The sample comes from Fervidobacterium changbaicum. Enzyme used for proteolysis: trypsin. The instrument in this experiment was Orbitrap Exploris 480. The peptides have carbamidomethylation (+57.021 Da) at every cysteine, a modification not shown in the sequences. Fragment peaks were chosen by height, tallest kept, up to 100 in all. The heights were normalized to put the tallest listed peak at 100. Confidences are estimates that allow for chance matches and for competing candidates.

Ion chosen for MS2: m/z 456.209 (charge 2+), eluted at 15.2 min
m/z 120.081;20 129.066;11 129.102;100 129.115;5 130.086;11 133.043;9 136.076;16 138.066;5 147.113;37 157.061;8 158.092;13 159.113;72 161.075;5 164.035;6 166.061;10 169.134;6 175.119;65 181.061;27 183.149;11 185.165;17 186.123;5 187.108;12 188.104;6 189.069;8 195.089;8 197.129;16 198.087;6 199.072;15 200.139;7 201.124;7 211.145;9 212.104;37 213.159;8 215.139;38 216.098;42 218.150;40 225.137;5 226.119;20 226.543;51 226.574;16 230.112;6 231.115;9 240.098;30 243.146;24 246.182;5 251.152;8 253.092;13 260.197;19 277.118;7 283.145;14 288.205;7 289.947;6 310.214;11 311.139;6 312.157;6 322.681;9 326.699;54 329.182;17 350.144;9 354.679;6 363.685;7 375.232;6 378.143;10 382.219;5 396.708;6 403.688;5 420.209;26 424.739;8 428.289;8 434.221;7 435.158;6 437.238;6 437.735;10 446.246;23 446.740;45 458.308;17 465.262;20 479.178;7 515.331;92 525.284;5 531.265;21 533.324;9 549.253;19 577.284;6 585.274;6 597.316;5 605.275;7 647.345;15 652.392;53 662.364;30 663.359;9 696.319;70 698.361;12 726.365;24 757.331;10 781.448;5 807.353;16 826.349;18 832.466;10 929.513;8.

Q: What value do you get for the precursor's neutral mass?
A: 910.403 Da, found by subtracting 1.00728 from the m/z and multiplying the difference by 2.

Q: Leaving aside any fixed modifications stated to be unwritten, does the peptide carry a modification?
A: Nope.

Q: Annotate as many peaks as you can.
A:
- 147.11: y1 +K
- 218.15: y2 +A
- 420.21: y4 +SD
- 549.25: y5 +E
- 696.32: y6 +F
- 216.10: b2 +SQ
- 129.10: y1-H2O
- 130.09: y1-NH3
- 200.14: y2-H2O
- 201.12: y2-NH3
- 807.35: y7-NH3
- 403.69: y7-H2O^2
- 198.09: b2-H2O
- 199.07: b2-NH3
- 188.10: a2
- 120.08: imm F

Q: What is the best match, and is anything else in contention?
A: SQFESDAK
Probability: 0.99

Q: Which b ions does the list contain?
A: b2.

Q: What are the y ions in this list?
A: y1, y2, y4, y5 and y6.

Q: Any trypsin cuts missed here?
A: No.